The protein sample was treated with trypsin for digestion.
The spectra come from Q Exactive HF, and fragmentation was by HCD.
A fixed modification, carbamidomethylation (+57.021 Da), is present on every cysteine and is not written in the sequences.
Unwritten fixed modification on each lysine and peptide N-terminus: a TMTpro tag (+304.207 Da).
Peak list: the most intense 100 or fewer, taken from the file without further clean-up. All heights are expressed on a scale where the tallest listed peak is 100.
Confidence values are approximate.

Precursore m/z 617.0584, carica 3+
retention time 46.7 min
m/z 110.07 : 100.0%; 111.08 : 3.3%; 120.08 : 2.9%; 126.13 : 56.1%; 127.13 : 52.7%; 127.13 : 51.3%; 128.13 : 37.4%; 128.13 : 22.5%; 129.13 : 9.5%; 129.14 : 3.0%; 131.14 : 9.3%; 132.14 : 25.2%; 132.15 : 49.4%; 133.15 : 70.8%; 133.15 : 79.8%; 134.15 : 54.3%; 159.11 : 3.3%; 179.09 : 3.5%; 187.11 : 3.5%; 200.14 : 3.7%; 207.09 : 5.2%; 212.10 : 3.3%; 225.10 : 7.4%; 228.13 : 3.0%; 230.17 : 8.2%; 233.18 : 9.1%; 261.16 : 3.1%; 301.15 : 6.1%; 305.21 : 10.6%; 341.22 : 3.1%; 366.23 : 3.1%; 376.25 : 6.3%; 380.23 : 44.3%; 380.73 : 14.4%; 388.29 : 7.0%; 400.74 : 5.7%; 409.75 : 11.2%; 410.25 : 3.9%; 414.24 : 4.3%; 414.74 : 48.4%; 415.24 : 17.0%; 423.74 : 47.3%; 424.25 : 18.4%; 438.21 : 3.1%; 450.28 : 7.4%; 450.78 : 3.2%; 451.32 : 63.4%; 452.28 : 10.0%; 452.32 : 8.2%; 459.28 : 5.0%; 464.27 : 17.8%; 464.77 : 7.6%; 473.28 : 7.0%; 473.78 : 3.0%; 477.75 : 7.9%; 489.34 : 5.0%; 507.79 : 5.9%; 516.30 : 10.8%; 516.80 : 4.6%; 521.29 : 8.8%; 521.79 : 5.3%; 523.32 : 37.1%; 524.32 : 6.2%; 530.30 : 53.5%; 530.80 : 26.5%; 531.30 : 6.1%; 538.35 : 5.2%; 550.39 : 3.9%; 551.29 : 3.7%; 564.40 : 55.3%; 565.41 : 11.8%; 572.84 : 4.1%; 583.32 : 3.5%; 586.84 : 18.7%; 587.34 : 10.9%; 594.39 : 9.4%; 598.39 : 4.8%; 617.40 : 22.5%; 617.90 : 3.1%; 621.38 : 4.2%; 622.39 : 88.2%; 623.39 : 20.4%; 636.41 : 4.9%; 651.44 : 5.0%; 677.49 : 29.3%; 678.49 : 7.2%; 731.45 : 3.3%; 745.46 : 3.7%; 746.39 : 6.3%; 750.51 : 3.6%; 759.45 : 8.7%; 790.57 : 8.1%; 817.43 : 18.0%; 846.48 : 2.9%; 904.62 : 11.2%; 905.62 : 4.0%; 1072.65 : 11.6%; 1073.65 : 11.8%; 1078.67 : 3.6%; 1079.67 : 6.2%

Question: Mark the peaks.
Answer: 110.07 = H immonium | 111.08 = H immonium iso1 | 120.08 = F immonium | 126.13 = reporter | 127.13 = reporter | 127.13 = reporter | 128.13 = reporter | 128.13 = reporter | 129.13 = reporter | 129.14 = reporter | 131.14 = reporter | 132.14 = reporter | 132.15 = reporter | 133.15 = reporter | 133.15 = reporter | 134.15 = reporter | 159.11 = int(SV-CO) | 187.11 = int(SV) | 200.14 = int(NL-CO) | 207.09 = int(HS-H2O) | 225.10 = int(HS) | 228.13 = int(NL) | 301.15 = int(SVN) | 305.21 = tag ion | 341.22 = int(NLL) | 380.23 = b(4)^2+ | 380.73 = b(4)^2+ iso1 | 414.24 = int(SVNL) | 414.74 = b(5)-H2O^2+ | 415.24 = b(5)-H2O^2+ iso1 | 423.74 = b(5)^2+ | 424.25 = b(5)^2+ iso1 | 438.21 = int(HSVN) | 451.32 = y(1) | 452.28 = b(1) | 452.32 = y(1) iso1 | 464.27 = b(6)-H2O^2+ | 464.77 = b(6)-H2O^2+ iso1 | 473.28 = b(6)^2+ | 473.78 = b(6)^2+ iso1 | 521.29 = b(7)-H2O^2+ | 521.79 = b(7)-H2O^2+ iso1 | 523.32 = b(2) | 524.32 = b(2) iso1 | 530.30 = b(7)^2+ | 530.80 = b(7)^2+ iso1 | 531.30 = b(7)^2+ iso2 | 564.40 = y(2) | 565.41 = y(2) iso1 | 586.84 = b(8)^2+ | 587.34 = b(8)^2+ iso1 | 594.39 = a(3) | 622.39 = b(3) | 623.39 = b(3) iso1 | 677.49 = y(3) | 678.49 = y(3) iso1 | 731.45 = a(4) | 759.45 = b(4) | 790.57 = y(4) | 846.48 = b(5) | 904.62 = y(5) | 905.62 = y(5) iso1

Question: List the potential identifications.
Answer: FAVHSVNLLLK
Confidence: 99%

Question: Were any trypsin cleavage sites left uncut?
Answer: It has none.

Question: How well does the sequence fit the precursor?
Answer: By calculation the m/z is 617.0567, which means an error of +2.8 ppm.

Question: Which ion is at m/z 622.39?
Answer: The m/z 622.39 peak is b(3), meaning the first 3 residues (FAV), charge 1+.